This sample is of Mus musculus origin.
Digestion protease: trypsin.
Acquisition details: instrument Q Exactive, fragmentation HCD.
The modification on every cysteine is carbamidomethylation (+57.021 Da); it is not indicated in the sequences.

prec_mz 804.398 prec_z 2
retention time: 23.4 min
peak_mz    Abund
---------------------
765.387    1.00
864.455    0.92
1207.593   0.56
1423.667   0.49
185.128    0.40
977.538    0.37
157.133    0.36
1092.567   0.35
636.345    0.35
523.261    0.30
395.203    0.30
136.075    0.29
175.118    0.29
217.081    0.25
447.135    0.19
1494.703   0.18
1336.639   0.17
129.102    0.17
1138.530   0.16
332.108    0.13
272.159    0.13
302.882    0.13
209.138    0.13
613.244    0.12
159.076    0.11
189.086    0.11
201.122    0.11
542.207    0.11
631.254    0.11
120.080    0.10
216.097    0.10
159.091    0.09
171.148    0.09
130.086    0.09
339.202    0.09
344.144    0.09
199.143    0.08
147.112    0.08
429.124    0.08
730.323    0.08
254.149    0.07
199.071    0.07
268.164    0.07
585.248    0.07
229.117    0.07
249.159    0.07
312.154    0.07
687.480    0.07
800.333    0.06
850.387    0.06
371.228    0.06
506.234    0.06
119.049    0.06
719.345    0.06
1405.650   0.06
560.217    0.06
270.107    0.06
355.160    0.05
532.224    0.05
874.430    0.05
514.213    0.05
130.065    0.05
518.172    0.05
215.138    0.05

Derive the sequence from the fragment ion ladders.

Taking the precursor at m/z 804.398 with its charge of 2+, we get a neutral mass of 1606.781 Da.

The y-ion series, read from the C-terminus, with a start of 19.018 (water plus a proton):
y1 175.118: +156.100 = R
y3 395.203: +220.085 = tentatively G + Y, order unknown
y4 523.261: +128.058 = Q
y5 636.345: +113.084 = L/I
y6 765.387: +129.042 = E
y7 864.455: +99.068 = V
y8 977.538: +113.083 = L/I
y9 1092.567: +115.029 = D
y10 1207.593: +115.026 = D
y11 1336.639: +129.046 = E
y12 1423.667: +87.028 = S
y13 1494.703: +71.036 = A
Last y ion to MH+: 113.09 = L/I

b ladder, read from the N-terminal end, beginning with a proton (1.007):
b2 185.128: +184.121 = tentatively A + L/I, order unknown
b3 272.159: +87.031 = S
b? 631.254: +359.095 = unidentified residues

Putting the steps together: LASEDDLVELQ{220.085}R. This is not a full sequence. Leu and Ile weigh the same, so both are written L.

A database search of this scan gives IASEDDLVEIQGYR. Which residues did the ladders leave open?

220.085 = GY (calculated 220.085)
Its calculated mass is 1606.784 Da, and the precursor gives 1606.781.

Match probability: 99%
Marked peaks: 136.075 immonium Y, 157.133 a2, 159.076 internal-AS, 175.118 y1, 185.128 b2, 189.086 internal-SE-CO, 199.071 internal-SE-H2O, 201.122 internal-DL-CO, 217.081 internal-SE, 229.117 internal-DL, 254.149 b3-H2O, 272.159 b3, 332.108 internal-SED, 344.144 internal-DDL, 395.203 y3, 447.135 internal-SEDD, 506.234 y4-NH3, 523.261 y4, 613.244 b6-H2O, 631.254 b6, 636.345 y5, 765.387 y6, 864.455 y7, 977.538 y8, 1092.567 y9, 1207.593 y10, 1336.639 y11, 1405.650 y12-H2O, 1423.667 y12, 1494.703 y13